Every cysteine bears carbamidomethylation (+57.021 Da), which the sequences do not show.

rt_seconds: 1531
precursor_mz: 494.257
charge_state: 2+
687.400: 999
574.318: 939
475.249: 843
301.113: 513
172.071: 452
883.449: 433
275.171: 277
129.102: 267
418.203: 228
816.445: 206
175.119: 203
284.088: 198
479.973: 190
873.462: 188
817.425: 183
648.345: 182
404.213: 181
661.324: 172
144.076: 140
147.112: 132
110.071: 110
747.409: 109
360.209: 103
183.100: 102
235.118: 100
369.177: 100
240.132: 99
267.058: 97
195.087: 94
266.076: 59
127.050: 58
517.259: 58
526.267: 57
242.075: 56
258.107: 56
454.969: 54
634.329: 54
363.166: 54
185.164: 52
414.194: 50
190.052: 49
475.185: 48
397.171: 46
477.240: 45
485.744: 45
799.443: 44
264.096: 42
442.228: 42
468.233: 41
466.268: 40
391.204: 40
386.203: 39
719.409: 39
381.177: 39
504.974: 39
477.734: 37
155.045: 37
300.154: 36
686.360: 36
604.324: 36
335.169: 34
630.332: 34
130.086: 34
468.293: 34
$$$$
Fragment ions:
129.102  y1-H2O
130.086  y1-NH3
144.076  a2
147.112  y1
155.045  b2-NH3
172.071  b2
258.107  int. AEG
275.171  y3
284.088  b3-NH3
300.154  int. GEL
301.113  b3
386.203  y4-H2O
397.171  b4-NH3
404.213  y4
414.194  b4
475.249  y5
485.744  parent-NH3++
574.318  y6
687.400  y7
816.445  y8
873.462  y9
Candidate sequences:
  NGELVAEGAK | firm
Chemical formula: C41H70N12O16
Calculated monoisotopic mass: 986.5033 Da
Bond coverage: 8 of 9
Neutral mass: 986.499 Da

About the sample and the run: Species: Homo sapiens. Acquired with HCD fragmentation.